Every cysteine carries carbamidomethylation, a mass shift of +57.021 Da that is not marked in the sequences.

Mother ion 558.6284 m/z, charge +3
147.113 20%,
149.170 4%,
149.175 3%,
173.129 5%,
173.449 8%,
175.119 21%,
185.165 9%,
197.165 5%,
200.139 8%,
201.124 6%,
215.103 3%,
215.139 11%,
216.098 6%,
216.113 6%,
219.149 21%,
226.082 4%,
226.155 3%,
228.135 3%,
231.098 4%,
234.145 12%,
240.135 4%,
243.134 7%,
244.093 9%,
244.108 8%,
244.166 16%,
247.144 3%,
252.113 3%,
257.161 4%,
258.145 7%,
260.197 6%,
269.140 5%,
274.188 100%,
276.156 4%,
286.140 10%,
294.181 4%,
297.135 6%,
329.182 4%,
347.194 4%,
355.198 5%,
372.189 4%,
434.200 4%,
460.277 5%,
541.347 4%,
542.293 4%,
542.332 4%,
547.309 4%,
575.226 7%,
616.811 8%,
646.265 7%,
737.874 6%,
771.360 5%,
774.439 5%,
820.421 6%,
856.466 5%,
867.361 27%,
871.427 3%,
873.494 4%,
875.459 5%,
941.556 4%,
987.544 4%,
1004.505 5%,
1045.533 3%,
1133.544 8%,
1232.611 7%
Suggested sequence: AKEIVEEAERDAVSK, probability 99%
Modifications: none
Elemental formula: C70H120N20O27
Calculated mass: 1672.8632 Da
Precursor error: +0.1 ppm
Cleavages seen: 8 of 14
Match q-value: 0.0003
Protein match: Ribonuclease Y (rny, Q8RHT2)
Protein positions: 35-49
Measured neutral mass: 1672.863 Da
Annotated peaks: 147.113 = y1, 200.139 = b2, 234.145 = y2, 329.182 = b3, 616.811 = y11²⁺, 737.874 = y13²⁺, 875.459 = y8, 1004.505 = y9, 1133.544 = y10, 1232.611 = y11

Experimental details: The sample material stems from Fusobacterium nucleatum subsp. nucleatum ATCC 23726. Recorded for this sample: strain: ATCC 23726; material: cells; genome: NZ_CP028109.1. The protein sample was treated with trypsin for digestion. Mass spectrometer Orbitrap Fusion, fragmentation HCD.